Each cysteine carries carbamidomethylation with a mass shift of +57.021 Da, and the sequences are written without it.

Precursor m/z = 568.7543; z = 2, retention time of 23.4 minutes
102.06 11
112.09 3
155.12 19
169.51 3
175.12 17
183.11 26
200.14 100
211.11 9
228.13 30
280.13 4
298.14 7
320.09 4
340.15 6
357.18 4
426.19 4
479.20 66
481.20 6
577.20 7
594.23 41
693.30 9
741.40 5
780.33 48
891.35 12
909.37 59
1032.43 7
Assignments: 102.06: imm E, 112.09: imm R-NH3, 175.12: y1+, 200.14: a2+, 211.11: b2-NH3+, 228.13: b2+, 340.15: b3-NH3+, 357.18: b3+, 479.20: y4+, 577.20: y5-NH3+, 594.23: y5+, 693.30: y6+, 780.33: y7+, 909.37: y8+
Candidate: NLESVN[Deamidated]GSCR
ID confidence: high
Alternative assignments: none found
Elemental formula: C43H73N15O19S
Theoretical neutral mass: 1135.4928 Da
Error: +1.1 ppm
Intensity explained: 81%
Backbone bonds with an ion: 6 of 9
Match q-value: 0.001
Measured neutral mass: 1135.494 Da

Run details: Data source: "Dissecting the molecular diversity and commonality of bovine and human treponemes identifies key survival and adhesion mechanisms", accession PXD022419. Peptides were produced with trypsin as the protease. Spectra were acquired on Q Exactive.